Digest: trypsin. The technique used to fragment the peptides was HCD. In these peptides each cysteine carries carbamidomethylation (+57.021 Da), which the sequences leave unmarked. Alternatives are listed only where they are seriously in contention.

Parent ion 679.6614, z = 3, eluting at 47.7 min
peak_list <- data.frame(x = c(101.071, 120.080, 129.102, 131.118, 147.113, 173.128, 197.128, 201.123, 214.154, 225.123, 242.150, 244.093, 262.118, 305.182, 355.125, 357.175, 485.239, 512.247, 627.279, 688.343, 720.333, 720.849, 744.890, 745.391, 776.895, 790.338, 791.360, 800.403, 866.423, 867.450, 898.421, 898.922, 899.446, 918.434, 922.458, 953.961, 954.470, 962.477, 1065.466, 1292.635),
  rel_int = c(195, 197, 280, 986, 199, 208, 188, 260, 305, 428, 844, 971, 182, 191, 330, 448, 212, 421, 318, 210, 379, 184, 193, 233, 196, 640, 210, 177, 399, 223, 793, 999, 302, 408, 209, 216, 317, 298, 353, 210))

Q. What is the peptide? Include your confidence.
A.
- LQDQIFNLM[+15.9949]KYDSYSR (very high, 99%)

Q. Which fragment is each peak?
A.
512.247  y4
627.279  y5
790.338  y6
918.434  y7
1065.466  y8
720.333  y11++
898.421  y14++
242.150  b2
357.175  b3
485.239  b4
745.391  b6
866.423  y14-CH4SO++
225.123  b2-NH3
214.154  a2
244.093  internal QD
262.118  internal FN
101.071  immonium Q
120.080  immonium F
898.922  y14++ isotope

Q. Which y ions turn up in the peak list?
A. y4, y5, y6, y7, y8, y11 and y14.

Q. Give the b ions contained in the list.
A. b2, b3, b4 and b6.

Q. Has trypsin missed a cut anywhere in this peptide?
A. Uncut after K10; total 1.